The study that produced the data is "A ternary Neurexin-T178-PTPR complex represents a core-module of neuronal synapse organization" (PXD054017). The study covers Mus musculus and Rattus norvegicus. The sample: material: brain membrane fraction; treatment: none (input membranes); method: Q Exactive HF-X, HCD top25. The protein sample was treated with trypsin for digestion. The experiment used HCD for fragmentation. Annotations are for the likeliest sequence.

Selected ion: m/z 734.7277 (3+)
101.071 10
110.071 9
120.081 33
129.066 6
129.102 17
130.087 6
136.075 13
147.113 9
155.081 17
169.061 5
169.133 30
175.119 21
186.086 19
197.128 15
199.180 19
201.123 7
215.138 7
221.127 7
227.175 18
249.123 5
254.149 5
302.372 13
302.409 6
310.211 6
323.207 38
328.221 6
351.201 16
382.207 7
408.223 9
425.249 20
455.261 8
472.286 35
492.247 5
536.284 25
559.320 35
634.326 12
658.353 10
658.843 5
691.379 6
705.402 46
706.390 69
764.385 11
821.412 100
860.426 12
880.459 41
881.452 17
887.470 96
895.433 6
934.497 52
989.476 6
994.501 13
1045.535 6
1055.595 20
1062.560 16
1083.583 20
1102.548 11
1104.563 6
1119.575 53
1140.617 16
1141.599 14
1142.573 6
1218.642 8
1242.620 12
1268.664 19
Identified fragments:
y1	175.119
y4	472.286
y5	559.320
y6	706.390
y7	821.412
y8	934.497
y9	1062.560
y10	1119.575
y11	1218.642
y12 2+	658.353
b6	634.326
b9	887.470
b11	1083.583
b12	1140.617
b13	1268.664
b14 2+	691.379
y4-NH3	455.261
y9-NH3	1045.535
y10-NH3	1102.548
a11	1055.595
int(PG)	155.081
int(VP-CO)	169.133
int(GQ)	186.086
int(VP)	197.128
int(VT)	201.123
int(VPG)	254.149
int(VPGP)	351.201
int(PVGQ)	382.207
int(PGPVG)	408.223
int(PGPVGQ)	536.284
imm(Q)	101.071
imm(F)	120.081
Top hit: [-17.0265]-QTPRPAVPGPVGQLDFSPVTR - 0.99
Calculated mass: 2201.1593 Da
Mass error: +0.9 ppm
Cleavages seen: 11 of 20
Protein's organism: Mus musculus
Residues whose order the peaks leave open: Q1-A6, V7-G9, P18-T20